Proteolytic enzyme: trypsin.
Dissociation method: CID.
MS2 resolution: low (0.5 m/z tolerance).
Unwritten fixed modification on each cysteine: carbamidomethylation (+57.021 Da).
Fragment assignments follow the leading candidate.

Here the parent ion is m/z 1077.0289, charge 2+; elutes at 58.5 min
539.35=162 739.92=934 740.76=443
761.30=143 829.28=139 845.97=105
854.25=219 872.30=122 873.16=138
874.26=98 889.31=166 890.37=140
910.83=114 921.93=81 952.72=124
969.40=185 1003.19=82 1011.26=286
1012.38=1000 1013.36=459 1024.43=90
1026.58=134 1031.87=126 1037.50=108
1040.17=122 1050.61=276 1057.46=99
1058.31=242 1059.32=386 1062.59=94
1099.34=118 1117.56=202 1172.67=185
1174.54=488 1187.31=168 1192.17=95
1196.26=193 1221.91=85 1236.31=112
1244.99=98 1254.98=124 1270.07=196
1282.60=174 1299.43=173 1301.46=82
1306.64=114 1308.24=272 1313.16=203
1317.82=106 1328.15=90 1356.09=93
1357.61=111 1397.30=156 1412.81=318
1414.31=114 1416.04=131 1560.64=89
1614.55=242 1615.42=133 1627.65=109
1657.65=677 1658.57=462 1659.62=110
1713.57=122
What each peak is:
y15 2+	829.28
y8 or b7-NH3	854.25
y9	969.40
y12	1282.60
b11	1299.43
y14	1560.64
b14	1614.55
b14 M+1	1615.42
y15	1657.65
y15 M+1	1658.57
b15	1713.57
Ranked matches:
- LNMHPYDLTVDSLDVHAGR: 90%
Chemical formula: C93H145N27O30S
Precursor mass error: +2.8 ppm
Matched intensity: 20%
Bond coverage: 7 of 18
Neutral mass: 2152.043 Da